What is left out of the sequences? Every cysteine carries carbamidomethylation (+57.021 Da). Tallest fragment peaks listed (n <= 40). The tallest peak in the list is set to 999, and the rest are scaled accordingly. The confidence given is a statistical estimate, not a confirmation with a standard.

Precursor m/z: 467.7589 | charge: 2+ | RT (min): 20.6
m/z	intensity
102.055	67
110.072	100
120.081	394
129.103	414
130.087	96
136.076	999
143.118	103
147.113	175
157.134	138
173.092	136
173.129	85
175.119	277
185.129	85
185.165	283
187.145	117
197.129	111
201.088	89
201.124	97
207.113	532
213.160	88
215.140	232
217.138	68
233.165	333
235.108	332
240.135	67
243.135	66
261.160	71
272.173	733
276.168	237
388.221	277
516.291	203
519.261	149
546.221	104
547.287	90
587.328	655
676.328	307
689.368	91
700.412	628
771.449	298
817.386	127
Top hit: YAIANNLR 0.99
Modified residues: none | Share of listed intensity explained: 44% | Bonds covered: 5 of 7 | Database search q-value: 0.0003 | Measured neutral mass: 933.503 Da
Identified fragments: 136.08 -> immonium Y | 157.13 -> internal AI-CO | 175.12 -> y1 | 185.13 -> internal AI | 207.11 -> a2 | 235.11 -> b2 | 516.29 -> y4 | 587.33 -> y5 | 700.41 -> y6 | 771.45 -> y7

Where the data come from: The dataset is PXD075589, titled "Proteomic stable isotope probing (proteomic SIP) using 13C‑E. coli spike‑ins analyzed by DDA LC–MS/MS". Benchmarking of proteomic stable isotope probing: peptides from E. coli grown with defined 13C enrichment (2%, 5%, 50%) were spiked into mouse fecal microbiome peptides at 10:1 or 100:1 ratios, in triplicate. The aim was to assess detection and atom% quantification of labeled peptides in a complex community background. The sample: organism: mouse gut microbiome with Escherichia coli spike-in; material: feces peptides spiked with E. coli peptides; treatment: 13C-labeled E. coli peptide spike-in; dose: 2 atom% 13C. The protease here was trypsin. MS/MS on Orbitrap Fusion, fragmentation by HCD.